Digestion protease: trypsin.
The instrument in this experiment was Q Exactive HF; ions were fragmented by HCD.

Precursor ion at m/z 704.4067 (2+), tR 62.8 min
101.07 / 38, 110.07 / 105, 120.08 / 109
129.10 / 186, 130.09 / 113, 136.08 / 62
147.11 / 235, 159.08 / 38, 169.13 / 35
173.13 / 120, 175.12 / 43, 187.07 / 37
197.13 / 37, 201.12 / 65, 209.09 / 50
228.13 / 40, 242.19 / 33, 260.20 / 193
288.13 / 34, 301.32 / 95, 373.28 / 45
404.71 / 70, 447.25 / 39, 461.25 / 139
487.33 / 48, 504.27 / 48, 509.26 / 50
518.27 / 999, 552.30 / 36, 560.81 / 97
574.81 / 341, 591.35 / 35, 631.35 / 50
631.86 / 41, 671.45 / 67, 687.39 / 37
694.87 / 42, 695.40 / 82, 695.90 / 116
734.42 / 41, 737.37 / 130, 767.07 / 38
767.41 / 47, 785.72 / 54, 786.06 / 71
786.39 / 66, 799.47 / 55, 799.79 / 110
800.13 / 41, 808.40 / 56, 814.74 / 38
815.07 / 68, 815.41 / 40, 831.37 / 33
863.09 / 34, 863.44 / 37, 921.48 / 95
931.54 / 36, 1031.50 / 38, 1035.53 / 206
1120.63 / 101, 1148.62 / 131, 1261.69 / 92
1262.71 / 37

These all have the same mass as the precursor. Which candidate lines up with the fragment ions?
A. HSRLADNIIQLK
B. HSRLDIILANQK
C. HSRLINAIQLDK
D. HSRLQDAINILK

D, HSRLQDAINILK.

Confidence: firm
Identified fragments: 518.27 b9++ | 574.81 b10++ | 147.11 y1+ | 1035.53 b9+ | 260.20 y2+ | 129.10 y1-H2O+ | 461.25 b8++ | 1148.62 b10+ | 737.37 b6+ | 695.90 parent-NH3++ | 130.09 y1-NH3+ | 110.07 immonium H | 1120.63 a10+ | 921.48 b8+ | 1261.69 b11+ | 695.40 parent-H2O++ | 404.71 b7++ | 671.45 y6+ | 808.40 b7+ | 509.26 b9-H2O++ | 631.35 b11++ | 487.33 y4+ | 373.28 y3+ | 228.13 internal IN | 101.07 immonium Q | 159.08 internal DA-CO | 187.07 internal DA | 242.19 y2-H2O+